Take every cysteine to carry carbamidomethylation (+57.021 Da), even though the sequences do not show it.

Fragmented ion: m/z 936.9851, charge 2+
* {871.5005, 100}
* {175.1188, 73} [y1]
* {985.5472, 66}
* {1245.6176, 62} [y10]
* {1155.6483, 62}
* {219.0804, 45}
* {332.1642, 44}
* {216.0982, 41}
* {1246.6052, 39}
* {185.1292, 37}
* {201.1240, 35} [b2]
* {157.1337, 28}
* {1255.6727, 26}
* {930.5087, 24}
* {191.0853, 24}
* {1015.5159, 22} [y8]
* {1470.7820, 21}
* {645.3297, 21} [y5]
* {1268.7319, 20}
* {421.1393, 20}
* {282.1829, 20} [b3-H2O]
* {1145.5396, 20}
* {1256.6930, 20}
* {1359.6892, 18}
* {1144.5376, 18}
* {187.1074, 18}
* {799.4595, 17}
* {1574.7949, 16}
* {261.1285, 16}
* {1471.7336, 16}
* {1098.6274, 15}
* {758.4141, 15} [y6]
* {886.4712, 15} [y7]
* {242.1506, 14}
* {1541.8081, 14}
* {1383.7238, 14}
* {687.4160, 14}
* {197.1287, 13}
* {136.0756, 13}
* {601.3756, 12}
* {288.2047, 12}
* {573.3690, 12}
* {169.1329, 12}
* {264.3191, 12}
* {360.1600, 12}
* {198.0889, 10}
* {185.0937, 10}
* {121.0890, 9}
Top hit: LSVSQITEEQLNNLER (prob. 0.99)
Theoretical neutral mass: 1871.9589 Da | Error: -1.7 ppm | Share of listed intensity explained: 22% | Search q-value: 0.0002 | Taxon: Proteus mirabilis | Stretches of unproven order: L1-S2, V3-I6, T7-E8, N12-E15
Another precursor seems to contribute: AIM[Oxidation]ASDLGLNPSSAGAIIR, charge 2, m/z 937.00; its peaks: b2 185.1292, y2 288.2047, b3 332.1642, y7 687.4160, y9 871.5005, y10 985.5472, y11 1098.6274, y12 1155.6483, y13 1268.7319, y15 1470.7820

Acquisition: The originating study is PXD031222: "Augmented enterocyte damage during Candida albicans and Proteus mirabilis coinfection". The study's record names Candida albicans and Proteus mirabilis HI4320. Conditions of this sample: strain: HI4320; medium: KBM cell culture medium; treatment: none (unconditioned medium); time: 5 h. Digestion of the proteins employed trypsin. Measured on Q Exactive HF.